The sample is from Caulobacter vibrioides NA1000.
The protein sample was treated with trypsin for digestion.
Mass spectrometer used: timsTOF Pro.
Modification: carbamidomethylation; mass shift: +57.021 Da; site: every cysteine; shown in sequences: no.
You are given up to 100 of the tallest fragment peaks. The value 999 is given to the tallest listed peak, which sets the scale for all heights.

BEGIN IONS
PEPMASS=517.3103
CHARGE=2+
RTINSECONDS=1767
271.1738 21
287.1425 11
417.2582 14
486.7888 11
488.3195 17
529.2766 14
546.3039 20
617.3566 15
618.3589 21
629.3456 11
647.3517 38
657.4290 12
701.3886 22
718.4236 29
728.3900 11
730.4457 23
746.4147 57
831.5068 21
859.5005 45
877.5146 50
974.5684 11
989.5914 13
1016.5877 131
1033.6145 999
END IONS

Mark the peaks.
488.3195 is y4 | 617.3566 is y5 +E | 730.4457 is y6 +I | 877.5146 is y7 +F | 417.2582 is b3 +RFI | 546.3039 is b4 +E | 647.3517 is b5 +T | 746.4147 is b6 +V | 859.5005 is b7 +L | 271.1738 is y2-NH3 | 529.2766 is b4-NH3 | 629.3456 is b5-H2O | 718.4236 is a6 | 831.5068 is a7 | 1033.6145 is p

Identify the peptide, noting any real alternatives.
RFIETVLR
Confidence: high, 99%

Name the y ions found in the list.
y4, y5, y6 and y7.

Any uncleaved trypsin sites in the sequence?
1 in total, after R1.